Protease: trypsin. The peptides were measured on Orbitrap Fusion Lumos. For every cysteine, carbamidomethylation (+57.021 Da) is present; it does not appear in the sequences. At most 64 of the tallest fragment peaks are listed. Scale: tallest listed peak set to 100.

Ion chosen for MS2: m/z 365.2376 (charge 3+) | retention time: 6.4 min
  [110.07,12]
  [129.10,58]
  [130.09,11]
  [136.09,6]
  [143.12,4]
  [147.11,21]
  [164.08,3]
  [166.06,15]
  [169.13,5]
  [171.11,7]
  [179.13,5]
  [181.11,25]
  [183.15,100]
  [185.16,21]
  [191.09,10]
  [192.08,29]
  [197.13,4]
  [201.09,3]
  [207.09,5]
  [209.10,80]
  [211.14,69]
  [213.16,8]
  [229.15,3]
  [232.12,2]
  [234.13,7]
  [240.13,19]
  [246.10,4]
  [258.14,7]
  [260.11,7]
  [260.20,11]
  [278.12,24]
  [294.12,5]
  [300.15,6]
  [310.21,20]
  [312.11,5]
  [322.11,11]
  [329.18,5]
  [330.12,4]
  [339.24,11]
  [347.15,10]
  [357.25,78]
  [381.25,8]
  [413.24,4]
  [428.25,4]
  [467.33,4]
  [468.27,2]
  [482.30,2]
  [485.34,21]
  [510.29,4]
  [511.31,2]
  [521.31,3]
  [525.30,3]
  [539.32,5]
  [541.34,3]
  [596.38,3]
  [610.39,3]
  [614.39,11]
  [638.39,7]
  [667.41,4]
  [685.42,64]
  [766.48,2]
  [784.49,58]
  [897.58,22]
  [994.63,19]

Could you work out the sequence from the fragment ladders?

Precursor neutral mass is 1092.691 Da (m/z 365.2376, charge state 3+).

y ladder from the C-terminus, baseline water + proton = 19.018:
y1 147.11: +128.09 = K
y2 260.20: +113.09 = L/I
y3 357.25: +97.05 = P
y4 485.34: +128.09 = K
y5 614.39: +129.05 = E
y6 685.42: +71.03 = A
y7 784.49: +99.07 = V
y8 897.58: +113.09 = L/I
y9 994.63: +97.05 = P
Beyond the last y ion, up to the whole peptide (MH+): 99.07 = V

In the b series, reading runs from the N-terminus and begins at a proton (1.007):
b2 197.13: +196.12 = a gap that may be P + V (this step gives no order)
b3 310.21: +113.08 = L/I

The spectrum is assigned to VPLVAEKPLK, calculated mass 1092.691 Da. These steps cannot tell L from I.

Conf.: 0.99
Ions assigned:
- y1-H2O, 129.10
- y1-NH3, 130.09
- y1, 147.11
- a2, 169.13
- y3++, 179.13
- b2, 197.13
- y2, 260.20
- int(VAE), 300.15
- b3, 310.21
- int(AEK), 329.18
- y3-H2O, 339.24
- y3, 357.25
- int(PLVA), 381.25
- int(LVAE), 413.24
- int(VAEK), 428.25
- y4-H2O, 467.33
- y4, 485.34
- int(PLVAE), 510.29
- y5-H2O, 596.38
- y5, 614.39
- int(PLVAEK), 638.39
- y6, 685.42
- y7-H2O, 766.48
- y7, 784.49
- y8, 897.58
- y9, 994.63